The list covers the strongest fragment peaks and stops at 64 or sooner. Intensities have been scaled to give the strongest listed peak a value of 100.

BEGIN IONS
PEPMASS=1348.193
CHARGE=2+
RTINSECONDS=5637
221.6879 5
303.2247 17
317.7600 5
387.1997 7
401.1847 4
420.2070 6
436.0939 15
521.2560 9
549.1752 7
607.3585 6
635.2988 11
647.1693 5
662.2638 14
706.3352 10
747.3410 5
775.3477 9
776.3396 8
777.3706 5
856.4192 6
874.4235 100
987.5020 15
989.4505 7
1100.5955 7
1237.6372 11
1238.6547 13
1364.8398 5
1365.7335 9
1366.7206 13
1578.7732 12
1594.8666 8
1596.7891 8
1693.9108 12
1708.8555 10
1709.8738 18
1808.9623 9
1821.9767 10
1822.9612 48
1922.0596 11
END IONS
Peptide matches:
1. LIC[Carbamidomethyl]C[Carbamidomethyl]DILDVLDKHLIPAANTGESK (99%)
Mods: carbamidomethylation on C3 and carbamidomethylation on C4; Molecular formula: C116H195N31O38S2; Calculated mass: 2694.3721 Da; Share of listed intensity explained: 57%; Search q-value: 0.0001; Organism: Homo sapiens; Neutral mass: 2694.371 Da; Residues whose order the peaks leave open: L1-C3, C4-D5, L7-D11, G21-K24
Fragment assignments: 420.2070 (y4) | 521.2560 (y5 +T) | 635.2988 (y6 +N) | 706.3352 (y7 +A) | 777.3706 (y8 +A) | 874.4235 (y9 +P) | 987.5020 (y10 +I) | 1100.5955 (y11 +L) | 1237.6372 (y12 +H) | 1365.7335 (y13 +K) | 387.1997 (b3 +LIC[Carbamidomethyl]) | 662.2638 (b5 +C[Carbamidomethyl]D) | 775.3477 (b6 +I) | 1708.8555 (b14) | 1821.9767 (b15 +I) | 856.4192 (y9-18) | 1578.7732 (b13-17) | 436.0939 (int C[Carbamidomethyl]C[Carbamidomethyl]D) | 549.1752 (int IC[Carbamidomethyl]C[Carbamidomethyl]D)

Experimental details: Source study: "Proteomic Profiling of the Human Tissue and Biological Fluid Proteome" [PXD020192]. Sample: Homo sapiens. The sample: material: medulla oblongata; clinical group: normal. Digested with trypsin. Instrument: Q Exactive HF (fragmentation by HCD).